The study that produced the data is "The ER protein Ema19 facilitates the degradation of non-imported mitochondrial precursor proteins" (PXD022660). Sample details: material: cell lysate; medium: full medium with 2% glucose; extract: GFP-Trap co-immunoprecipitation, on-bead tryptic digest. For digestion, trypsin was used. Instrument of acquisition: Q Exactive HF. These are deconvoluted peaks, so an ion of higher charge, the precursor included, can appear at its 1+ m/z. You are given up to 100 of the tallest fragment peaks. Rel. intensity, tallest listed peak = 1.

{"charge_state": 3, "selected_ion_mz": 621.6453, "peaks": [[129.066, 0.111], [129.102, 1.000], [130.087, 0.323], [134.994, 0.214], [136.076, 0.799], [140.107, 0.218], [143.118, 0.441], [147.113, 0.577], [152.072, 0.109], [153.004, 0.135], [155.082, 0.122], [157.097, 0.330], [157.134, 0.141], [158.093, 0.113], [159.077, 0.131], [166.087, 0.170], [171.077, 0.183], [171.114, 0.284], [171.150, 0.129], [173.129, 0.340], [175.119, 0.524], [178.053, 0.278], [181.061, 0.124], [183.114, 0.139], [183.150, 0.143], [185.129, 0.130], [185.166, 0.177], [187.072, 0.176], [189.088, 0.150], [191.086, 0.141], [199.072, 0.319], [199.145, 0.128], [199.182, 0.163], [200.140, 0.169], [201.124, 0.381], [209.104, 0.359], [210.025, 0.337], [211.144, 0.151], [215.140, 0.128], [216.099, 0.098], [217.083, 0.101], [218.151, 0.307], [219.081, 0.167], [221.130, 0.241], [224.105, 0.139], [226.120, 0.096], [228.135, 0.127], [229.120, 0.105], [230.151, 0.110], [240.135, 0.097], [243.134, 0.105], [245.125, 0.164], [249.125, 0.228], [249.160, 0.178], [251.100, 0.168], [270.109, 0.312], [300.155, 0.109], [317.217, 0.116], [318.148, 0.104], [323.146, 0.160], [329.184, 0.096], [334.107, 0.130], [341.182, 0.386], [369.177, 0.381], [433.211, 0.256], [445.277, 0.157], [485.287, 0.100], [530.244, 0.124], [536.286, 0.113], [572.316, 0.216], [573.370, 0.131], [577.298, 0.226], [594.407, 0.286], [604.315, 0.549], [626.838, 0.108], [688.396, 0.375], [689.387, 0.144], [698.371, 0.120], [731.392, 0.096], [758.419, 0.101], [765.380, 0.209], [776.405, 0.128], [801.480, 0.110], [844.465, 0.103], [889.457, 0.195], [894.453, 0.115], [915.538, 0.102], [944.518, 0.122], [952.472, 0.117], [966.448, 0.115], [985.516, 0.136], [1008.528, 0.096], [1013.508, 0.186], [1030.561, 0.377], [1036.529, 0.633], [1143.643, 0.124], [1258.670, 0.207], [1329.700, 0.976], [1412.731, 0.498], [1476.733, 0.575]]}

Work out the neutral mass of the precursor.
Evaluating 3 × (m/z − 1.00728) gives 1861.914 Da.

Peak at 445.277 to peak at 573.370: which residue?
The gap equals 128.093 and corresponds to lysine (K), which has a residue mass of 128.095.

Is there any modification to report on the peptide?
Yes. Present: oxidation on M5.

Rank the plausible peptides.
ESAVM(ox)ADIDNIDKQVAK
Confidence: 99%
Close rivals: -

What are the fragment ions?
- 129.10: y1-H2O
- 130.09: y1-NH3
- 147.11: y1
- 189.09: a2
- 199.07: b2-H2O
- 200.14: y2-H2O
- 201.12: y2-NH3
- 217.08: b2
- 218.15: y2
- 270.11: b3-H2O
- 300.16: int(ADI)
- 317.22: y3
- 318.15: int(AVM(ox))
- 334.11: int(M(ox)AD)
- 369.18: b4-H2O
- 445.28: y4
- 572.32: y10^2+
- 573.37: y5
- 688.40: y6
- 801.48: y7
- 915.54: y8
- 1013.51: y9-NH3
- 1030.56: y9
- 1143.64: y10
- 1258.67: y11
- 1329.70: y12
- 1412.73: y13-CH4SO
- 1476.73: y13

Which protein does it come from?
ATP-dependent RNA helicase HCA4 (HCA4, P20448, Saccharomyces cerevisiae), residues 649 to 665.

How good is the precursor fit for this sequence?
Error +2.6 ppm vs. calculated m/z 621.6437.